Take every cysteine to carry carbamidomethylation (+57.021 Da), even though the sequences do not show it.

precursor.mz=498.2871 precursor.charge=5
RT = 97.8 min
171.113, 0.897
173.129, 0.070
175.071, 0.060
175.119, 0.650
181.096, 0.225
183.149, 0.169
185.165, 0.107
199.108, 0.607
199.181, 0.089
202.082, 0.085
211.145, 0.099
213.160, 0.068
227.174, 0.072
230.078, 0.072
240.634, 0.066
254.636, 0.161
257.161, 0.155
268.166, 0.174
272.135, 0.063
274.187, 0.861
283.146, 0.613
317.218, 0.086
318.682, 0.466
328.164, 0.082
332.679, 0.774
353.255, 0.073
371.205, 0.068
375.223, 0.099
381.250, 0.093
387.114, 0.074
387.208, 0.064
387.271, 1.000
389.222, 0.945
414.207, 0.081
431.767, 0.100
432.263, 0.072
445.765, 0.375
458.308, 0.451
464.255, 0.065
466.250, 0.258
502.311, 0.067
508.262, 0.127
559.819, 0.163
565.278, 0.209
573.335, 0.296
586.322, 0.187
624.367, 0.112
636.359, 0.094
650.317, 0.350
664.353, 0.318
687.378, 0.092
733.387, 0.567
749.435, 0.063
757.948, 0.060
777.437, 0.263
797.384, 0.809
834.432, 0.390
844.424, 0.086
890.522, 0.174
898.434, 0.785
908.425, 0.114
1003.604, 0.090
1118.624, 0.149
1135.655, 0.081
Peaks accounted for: 175.119 -> y1 +R | 274.187 -> y2 +V | 387.271 -> y3 +L | 458.308 -> y4 +A | 573.335 -> y5 +D | 687.378 -> y6 +N | 272.135 -> b2 +RD | 371.205 -> b3 +V | 508.262 -> b4 +H | 254.636 -> b4(2+) | 565.278 -> b5 +G | 283.146 -> b5(2+) | 664.353 -> b6 +V | 332.679 -> b6(2+) | 777.437 -> b7 +L | 389.222 -> b7(2+) | 890.522 -> b8 +L | 445.765 -> b8(2+) | 1003.604 -> b9 +L | 502.311 -> b9(2+) | 1118.624 -> b10 +D | 559.819 -> b10(2+) | 257.161 -> y2-17 | 636.359 -> a6 | 171.113 -> internal-LG | 175.071 -> internal-SS | 183.149 -> internal-PL-28 | 185.165 -> internal-VL-28 | 199.181 -> internal-LL-28 | 202.082 -> internal-SN | 211.145 -> internal-PL | 213.160 -> internal-VL | 227.174 -> internal-LL | 230.078 -> internal-ND | 268.166 -> internal-PLG | 381.250 -> internal-PLGL
Top candidate: RDVHGVLLLDKPLGLSSNDALVR
Probability correct: 0.99
Chemical formula: C109H187N33O33 | Precursor neutral mass: 2486.399 Da | Order not shown by the fragments: R1-D2, K11-S17

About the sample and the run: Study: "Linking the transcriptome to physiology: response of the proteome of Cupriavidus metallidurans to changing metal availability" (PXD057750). Species sampled: Cupriavidus metallidurans CH34. Conditions of this sample: medium: Tris-buffered mineral salt medium with sodium gluconate. Proteins were subjected to digestion with trypsin. Instrument: Orbitrap Exploris 480; fragmentation: HCD.